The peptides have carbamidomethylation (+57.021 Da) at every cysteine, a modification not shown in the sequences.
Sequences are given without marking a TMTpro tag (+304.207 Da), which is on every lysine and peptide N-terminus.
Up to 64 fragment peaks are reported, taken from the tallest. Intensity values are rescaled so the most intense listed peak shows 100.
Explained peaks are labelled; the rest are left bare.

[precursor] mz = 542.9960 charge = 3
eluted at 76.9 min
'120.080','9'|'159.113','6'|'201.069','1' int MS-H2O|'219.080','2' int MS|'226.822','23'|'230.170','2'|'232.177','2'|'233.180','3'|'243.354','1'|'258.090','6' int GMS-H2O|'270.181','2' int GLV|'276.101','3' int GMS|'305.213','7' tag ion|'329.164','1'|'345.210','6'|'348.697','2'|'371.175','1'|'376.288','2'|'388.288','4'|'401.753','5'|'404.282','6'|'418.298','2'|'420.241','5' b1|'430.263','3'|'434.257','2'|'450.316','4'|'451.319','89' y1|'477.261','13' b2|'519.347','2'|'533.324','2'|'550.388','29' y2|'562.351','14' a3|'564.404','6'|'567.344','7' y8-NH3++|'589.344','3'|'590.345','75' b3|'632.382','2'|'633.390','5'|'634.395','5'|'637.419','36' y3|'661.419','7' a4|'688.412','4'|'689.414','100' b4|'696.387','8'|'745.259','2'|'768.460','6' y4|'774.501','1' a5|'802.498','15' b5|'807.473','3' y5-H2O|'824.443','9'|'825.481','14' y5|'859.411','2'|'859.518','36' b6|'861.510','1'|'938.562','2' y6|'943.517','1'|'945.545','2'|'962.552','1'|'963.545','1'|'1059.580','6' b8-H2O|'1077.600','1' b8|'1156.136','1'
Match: DGLVLGMSVK (0.99)
Formula: C60[13C]14H129N13[15N]4O20S
Monoisotopic mass: 1625.9672 Da
Intensity explained: 77%
Observed mass: 1625.966 Da

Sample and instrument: Protein digestion was performed with trypsin. Analysis was carried out on Orbitrap Fusion Lumos.